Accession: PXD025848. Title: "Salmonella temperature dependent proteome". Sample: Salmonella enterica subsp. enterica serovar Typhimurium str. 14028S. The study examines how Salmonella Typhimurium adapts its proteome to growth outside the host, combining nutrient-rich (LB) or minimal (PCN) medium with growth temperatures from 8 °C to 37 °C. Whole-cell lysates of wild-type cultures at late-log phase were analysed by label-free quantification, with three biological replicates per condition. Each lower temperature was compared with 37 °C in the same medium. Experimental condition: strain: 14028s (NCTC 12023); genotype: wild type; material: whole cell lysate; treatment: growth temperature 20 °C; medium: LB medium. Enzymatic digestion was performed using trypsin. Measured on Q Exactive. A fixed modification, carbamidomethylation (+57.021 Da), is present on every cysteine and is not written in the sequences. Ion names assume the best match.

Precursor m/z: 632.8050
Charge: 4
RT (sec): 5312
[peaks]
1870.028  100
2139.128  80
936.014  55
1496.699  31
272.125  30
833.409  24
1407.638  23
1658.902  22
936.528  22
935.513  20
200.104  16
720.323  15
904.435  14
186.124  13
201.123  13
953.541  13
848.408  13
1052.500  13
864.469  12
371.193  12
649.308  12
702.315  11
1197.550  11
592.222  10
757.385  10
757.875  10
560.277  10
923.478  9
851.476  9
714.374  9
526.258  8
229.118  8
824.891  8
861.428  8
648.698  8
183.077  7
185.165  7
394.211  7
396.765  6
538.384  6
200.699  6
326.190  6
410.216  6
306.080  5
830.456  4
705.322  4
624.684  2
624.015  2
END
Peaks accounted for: [(1496.699, "y13"), (833.409, "b7"), (1407.638, "y12-H2O"), (720.323, "b6"), (904.435, "b8"), (848.408, "y15^2+"), (1052.500, "y8"), (649.308, "y11^2+"), (702.315, "b6-H2O"), (923.478, "y7")]
Ranking: {"KLM[Oxidation]DDTIAQAQTSGEAEKWFDK": "90%"}
Precursor error: +0.3 ppm; Share of listed intensity explained: 22%; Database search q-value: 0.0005; Order taken from the database: K1-T6, A10-Q11, T12-G14, A16-K22